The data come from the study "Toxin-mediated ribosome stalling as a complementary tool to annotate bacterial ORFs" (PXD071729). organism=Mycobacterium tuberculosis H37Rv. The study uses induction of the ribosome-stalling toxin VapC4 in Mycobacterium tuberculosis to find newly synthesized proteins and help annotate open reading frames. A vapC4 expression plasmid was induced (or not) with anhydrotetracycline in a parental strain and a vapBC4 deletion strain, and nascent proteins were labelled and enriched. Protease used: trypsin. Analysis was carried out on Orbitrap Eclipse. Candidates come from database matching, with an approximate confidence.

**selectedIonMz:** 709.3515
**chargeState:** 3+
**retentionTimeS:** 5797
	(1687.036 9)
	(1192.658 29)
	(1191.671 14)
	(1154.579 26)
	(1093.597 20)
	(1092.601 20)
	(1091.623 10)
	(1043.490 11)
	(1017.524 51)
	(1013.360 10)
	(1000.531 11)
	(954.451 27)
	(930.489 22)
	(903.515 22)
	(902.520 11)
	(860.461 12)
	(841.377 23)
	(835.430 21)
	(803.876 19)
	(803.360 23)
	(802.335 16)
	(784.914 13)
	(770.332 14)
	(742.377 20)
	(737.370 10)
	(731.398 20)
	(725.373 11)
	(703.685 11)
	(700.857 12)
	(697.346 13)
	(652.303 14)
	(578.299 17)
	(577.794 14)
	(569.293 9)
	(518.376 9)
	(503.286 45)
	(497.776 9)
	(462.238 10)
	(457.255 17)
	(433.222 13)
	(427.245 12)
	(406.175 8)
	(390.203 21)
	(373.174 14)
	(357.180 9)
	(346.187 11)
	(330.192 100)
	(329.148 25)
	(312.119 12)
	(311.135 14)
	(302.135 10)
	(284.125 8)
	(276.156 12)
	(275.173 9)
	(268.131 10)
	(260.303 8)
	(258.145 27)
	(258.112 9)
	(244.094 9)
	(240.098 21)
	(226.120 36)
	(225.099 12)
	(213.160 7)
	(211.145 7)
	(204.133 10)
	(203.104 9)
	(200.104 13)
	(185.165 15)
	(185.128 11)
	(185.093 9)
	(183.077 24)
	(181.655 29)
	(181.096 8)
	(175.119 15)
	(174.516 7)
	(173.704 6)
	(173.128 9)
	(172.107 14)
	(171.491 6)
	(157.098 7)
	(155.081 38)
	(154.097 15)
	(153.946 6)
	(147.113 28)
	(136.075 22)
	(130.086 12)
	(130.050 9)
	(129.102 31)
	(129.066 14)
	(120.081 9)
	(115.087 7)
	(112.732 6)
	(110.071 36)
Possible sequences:
  QAEQTTEALHSAQLDLNEK - 0.99
Mods: none | Formula: C88H144N26O35 | Intensity explained: 42% | Bonds covered: 12 of 18 | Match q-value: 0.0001 | Species: Mycobacterium tuberculosis | Measured neutral mass: 2125.033 Da
Peak labels: y1 +K = 147.113; y2 +E = 276.156; y3 +N = 390.203; y4 +L = 503.286; y6 +LD = 731.398; y8 +AQ = 930.489; y9 +S = 1017.524; y10 +H = 1154.579; y10^2+ = 577.794; y14^2+ = 784.914; y15^2+ +T = 835.430; b2 +QA = 200.104; b3 +E = 329.148; y1-H2O = 129.102; y1-NH3 = 130.086; y2-H2O = 258.145; y3-NH3 = 373.174; y13-H2O^2+ = 725.373; b2-NH3 = 183.077; b3-H2O = 311.135; b3-NH3 = 312.119; b7-H2O = 770.332; b8-H2O = 841.377; b9-H2O = 954.451; b15-NH3^2+ = 803.876; a2 = 172.107; prec-NH3^3+ = 703.685; internal-TEA-H2O = 284.125; internal-TEA = 302.135; internal-QLD = 357.180; immonium H = 110.071; y10^2+ M+1 = 578.299